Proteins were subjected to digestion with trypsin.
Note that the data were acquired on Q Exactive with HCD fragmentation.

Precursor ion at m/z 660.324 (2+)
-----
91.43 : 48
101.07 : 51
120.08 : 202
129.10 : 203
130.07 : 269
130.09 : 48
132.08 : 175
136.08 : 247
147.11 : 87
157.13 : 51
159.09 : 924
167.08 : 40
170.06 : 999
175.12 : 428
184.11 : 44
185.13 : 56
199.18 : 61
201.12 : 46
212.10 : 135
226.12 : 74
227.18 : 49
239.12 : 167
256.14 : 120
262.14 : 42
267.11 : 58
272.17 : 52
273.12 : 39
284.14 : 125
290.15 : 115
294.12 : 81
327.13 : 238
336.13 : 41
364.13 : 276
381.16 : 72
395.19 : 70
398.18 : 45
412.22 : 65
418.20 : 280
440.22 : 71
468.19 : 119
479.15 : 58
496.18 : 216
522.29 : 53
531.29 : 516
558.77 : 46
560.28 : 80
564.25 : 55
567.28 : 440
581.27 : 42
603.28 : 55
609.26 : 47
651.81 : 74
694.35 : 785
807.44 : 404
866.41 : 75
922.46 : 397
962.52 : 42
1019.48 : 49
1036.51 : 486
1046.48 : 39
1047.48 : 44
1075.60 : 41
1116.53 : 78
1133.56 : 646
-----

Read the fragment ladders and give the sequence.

With a charge of 2+, the precursor at m/z 660.324 amounts to 1318.633 Da as a neutral molecule.

y ladder from the C-terminus, baseline water + proton = 19.018:
y1 175.12: +156.10 = R
y2 290.15: +115.03 = D
y3 418.20: +128.05 = Q
y4 531.29: +113.09 = L/I
y5 694.35: +163.06 = Y
y6 807.44: +113.09 = L/I
y7 922.46: +115.02 = D
y8 1036.51: +114.05 = N
y9 1133.56: +97.05 = P
Subtracting the last y ion from MH+: 186.08 = W

Reading from the N-terminal end, the b series starts at a proton (1.007):
b2 284.14: +283.13 = a gap that may be P + W (this step gives no order)
b3 398.18: +114.04 = N

Peptide match WPNDLYLQDR; calc. mass 1318.631 Da. The mass differences alone cannot distinguish L from I.

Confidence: 0.99
Assignments:
101.07,Q immonium
136.08,Y immonium
159.09,W immonium
175.12,y1
184.11,int. PN-CO
212.10,int. PN
256.14,a2
273.12,y2-NH3
284.14,b2
290.15,y2
327.13,int. PND
381.16,b3-NH3
398.18,b3
418.20,y3
440.22,int. PNDL
496.18,b4-NH3
531.29,y4
558.77,y9-NH3++
567.28,y9++
603.28,int. PNDLY
609.26,b5-NH3
651.81,prec-NH3++
694.35,y5
807.44,y6
922.46,y7
1019.48,y8-NH3
1036.51,y8
1116.53,y9-NH3
1133.56,y9